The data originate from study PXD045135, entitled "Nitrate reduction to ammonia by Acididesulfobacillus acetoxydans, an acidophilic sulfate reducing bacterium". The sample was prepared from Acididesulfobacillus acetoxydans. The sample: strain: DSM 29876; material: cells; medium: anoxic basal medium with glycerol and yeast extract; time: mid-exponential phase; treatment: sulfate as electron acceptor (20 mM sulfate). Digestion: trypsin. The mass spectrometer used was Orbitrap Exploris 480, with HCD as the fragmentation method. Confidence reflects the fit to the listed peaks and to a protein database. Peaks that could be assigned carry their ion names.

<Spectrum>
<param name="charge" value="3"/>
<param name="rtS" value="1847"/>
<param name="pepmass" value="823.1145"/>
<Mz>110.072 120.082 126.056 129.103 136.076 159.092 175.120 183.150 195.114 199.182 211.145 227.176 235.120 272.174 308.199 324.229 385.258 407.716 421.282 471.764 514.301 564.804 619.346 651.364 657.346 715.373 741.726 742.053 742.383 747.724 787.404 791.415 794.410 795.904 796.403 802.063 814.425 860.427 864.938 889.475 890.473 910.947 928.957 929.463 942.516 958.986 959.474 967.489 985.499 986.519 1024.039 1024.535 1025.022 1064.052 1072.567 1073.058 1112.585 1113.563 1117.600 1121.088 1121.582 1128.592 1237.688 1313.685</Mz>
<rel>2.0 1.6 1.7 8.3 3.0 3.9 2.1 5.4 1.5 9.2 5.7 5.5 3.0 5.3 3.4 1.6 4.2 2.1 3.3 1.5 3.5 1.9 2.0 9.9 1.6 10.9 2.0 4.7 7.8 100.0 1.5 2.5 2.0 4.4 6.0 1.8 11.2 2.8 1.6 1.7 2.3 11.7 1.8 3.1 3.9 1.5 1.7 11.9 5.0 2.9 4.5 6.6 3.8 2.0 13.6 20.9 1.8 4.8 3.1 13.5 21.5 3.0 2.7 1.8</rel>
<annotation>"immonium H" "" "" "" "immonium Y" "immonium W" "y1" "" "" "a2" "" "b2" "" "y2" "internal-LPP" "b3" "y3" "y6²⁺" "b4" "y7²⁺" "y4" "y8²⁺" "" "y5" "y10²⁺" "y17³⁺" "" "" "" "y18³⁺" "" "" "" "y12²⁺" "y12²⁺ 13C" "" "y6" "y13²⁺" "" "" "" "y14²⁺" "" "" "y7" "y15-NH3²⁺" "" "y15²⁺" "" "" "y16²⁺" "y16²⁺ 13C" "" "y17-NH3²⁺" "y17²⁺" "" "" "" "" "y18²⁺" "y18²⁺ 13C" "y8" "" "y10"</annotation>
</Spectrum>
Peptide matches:
1) LLPPIITENYGQWKYHEIPR | 0.99
Modifications: none; Chemical formula: C117H175N29O30; Share of listed intensity explained: 73%; Cleavages seen: 16 of 19; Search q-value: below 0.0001; Neutral mass: 2466.322 Da